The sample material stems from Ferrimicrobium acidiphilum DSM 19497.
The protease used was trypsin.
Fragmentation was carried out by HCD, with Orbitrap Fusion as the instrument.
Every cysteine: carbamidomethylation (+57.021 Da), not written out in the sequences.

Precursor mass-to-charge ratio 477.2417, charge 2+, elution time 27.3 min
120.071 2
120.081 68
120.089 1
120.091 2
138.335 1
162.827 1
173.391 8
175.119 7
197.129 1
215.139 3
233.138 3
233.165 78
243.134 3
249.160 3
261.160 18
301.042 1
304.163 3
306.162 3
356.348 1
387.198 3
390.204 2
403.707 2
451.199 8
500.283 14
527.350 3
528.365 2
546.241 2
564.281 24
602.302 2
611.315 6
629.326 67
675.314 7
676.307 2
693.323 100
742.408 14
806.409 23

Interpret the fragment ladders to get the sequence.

Precursor m/z 477.2417 at 2+ works out to 952.469 Da neutral mass.

y series (read from the C-terminus; start 19.018, water plus a proton):
y1 175.119: +156.101 = R
y2 304.163: +129.044 = E
y3 451.199: +147.036 = M(+15.99)
y4 564.281: +113.082 = L/I
y5 693.323: +129.042 = E
y6 806.409: +113.086 = L/I
The gap from the last y ion to the whole peptide (MH+) is 147.07, which corresponds to F

We read the b series from the N-terminus, starting from a proton (1.007):
b2 261.160: +260.153 = a gap consistent with F + L/I
b3 390.204: +129.044 = E

Matched to FLELM[Oxidation]ER, 952.469 Da calc. The mass differences alone cannot distinguish L from I.

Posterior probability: 0.99
Labelled peaks:
- 175.119: y1
- 304.163: y2
- 451.199: y3
- 564.281: y4
- 693.323: y5
- 806.409: y6
- 403.707: y6++
- 261.160: b2
- 390.204: b3
- 387.198: y3-CH4SO
- 500.283: y4-CH4SO
- 629.326: y5-CH4SO
- 675.314: y5-H2O
- 742.408: y6-CH4SO
- 233.165: a2
- 215.139: internal-LE-CO
- 243.134: internal-LE
- 120.081: imm(F)